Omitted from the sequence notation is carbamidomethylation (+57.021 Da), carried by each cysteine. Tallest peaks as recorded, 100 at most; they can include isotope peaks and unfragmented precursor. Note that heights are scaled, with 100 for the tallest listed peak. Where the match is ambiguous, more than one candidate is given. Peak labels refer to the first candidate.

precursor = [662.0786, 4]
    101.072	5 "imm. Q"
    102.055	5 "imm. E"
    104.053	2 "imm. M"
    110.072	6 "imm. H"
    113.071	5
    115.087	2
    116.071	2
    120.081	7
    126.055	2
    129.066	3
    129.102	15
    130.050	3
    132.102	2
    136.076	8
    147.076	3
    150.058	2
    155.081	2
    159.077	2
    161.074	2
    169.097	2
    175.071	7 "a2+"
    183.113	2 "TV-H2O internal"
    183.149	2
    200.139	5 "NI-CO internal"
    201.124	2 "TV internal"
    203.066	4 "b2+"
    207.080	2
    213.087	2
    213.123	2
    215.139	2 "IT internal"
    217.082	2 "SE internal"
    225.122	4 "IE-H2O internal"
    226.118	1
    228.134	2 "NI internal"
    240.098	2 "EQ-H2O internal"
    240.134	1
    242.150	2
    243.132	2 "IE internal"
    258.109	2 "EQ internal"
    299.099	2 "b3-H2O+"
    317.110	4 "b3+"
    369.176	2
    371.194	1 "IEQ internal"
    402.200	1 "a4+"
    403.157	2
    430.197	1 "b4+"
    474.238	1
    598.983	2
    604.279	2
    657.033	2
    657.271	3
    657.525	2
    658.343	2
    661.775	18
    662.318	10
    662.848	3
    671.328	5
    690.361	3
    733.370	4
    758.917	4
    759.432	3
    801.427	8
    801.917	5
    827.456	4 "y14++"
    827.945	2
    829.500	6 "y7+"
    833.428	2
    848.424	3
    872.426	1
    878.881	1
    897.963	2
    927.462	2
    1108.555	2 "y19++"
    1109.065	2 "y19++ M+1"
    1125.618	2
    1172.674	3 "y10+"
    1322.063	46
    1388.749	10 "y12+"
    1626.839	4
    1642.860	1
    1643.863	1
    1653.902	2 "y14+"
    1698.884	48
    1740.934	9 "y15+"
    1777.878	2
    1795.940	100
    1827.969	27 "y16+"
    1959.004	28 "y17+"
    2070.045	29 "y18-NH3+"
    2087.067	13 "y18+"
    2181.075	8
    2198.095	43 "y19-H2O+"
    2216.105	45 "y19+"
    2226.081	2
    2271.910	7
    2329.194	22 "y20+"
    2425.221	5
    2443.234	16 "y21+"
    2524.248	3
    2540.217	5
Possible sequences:
* DSNIEQMSSHKSEITELRRTVQG (prob. 99%)
PTMs: none | Chemical formula: C107H181N35O41S | Monoisotopic mass: 2644.2875 Da | Error: -0.8 ppm | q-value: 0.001 | Organism: Mus musculus | Precursor neutral mass: 2644.285 Da

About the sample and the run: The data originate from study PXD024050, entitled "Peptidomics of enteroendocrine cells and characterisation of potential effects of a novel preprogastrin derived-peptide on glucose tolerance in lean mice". Sample organism: Mus musculus. Protease digestion: not performed. The experiment used Q Exactive as its mass spectrometer.